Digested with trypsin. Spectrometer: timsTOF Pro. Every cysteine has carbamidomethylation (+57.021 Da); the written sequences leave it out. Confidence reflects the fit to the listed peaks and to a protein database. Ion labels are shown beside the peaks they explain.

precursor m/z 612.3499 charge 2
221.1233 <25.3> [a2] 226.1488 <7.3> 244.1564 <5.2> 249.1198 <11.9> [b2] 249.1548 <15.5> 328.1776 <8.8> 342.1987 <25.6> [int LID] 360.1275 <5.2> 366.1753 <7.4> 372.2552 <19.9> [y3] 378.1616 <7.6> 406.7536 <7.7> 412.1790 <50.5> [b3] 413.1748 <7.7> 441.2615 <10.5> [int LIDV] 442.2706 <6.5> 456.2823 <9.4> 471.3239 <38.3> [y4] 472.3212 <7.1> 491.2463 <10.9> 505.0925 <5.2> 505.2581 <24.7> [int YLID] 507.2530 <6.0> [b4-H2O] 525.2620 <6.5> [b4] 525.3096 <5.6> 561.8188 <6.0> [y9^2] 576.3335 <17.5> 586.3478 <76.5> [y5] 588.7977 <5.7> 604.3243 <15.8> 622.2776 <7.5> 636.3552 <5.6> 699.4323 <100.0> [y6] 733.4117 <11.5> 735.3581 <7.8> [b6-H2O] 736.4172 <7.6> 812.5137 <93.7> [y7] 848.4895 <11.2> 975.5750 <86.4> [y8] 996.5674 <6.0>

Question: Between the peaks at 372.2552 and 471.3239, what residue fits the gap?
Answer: Gap of 99.0687 observed, consistent with residue mass 99.0684 for valine (V).

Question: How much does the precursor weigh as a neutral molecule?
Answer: Mass (neutral) 1222.685 Da, computed as (m/z − 1.00728) × 2.

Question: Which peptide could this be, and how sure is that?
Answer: TFYLIDVKPK (firm)

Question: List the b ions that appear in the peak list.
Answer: b2, b3 and b4.

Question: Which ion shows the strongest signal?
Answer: m/z 699.4323 represents y6, namely the last 6 residues (IDVKPK), charge 1+.

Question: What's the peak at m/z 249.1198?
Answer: m/z 249.1198 is b2: the first 2 residues (TF), charge 1+.